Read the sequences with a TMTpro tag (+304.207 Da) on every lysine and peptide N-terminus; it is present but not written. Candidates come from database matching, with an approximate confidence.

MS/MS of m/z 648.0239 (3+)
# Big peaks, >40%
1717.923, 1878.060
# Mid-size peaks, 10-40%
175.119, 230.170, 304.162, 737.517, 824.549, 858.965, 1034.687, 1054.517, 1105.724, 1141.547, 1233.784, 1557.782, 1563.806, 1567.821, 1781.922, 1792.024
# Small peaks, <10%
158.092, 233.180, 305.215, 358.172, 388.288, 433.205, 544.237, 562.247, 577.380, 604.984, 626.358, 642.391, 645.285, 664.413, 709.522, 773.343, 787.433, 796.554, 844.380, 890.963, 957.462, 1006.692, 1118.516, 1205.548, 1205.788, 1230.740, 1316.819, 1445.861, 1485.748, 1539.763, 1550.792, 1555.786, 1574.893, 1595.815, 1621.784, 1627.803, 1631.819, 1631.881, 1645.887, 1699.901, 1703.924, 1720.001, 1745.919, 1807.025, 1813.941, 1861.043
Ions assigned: y2 at 304.16, y1 at 175.12, y9-CH4SO at 1054.52, y10-CH4SO at 1141.55, b5 at 1105.72, b4 at 1034.69, b1 at 737.52, b6 at 1233.78, b2 at 824.55, y7-CH4SO at 844.38, y3 at 433.21, a4 at 1006.69, whole tag at 305.22, y5-CH4SO at 645.29, a2 at 796.55, a6 at 1205.79, y6-CH4SO at 773.34, y9 at 1118.52, y4 at 562.25, b8-CH4SO at 1445.86, b7-CH4SO at 1316.82, y10 at 1205.55, a1 at 709.52, y8-CH4SO at 957.46, y1-NH3 at 158.09, y4-H2O at 544.24
Match: KSPLAQM(+15.99)EEER
Match confidence: 99%
Alternatives: none
PTMs: oxidation on M7; Theoretical neutral mass: 1941.0487 Da; Error: +0.6 ppm; Share of listed intensity explained: 37%; Bond coverage: 9 of 10; Termini: one end was not made by the enzyme; Residues the ladder does not order: P3-L4

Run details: Sample source (organism): Mus musculus. Experimental condition: strain: C57BL/6J; genotype: wild type; mixed in run: ages 6, 15, 24 and 30 months. Protease: trypsin. MS/MS acquired on Orbitrap Fusion Lumos.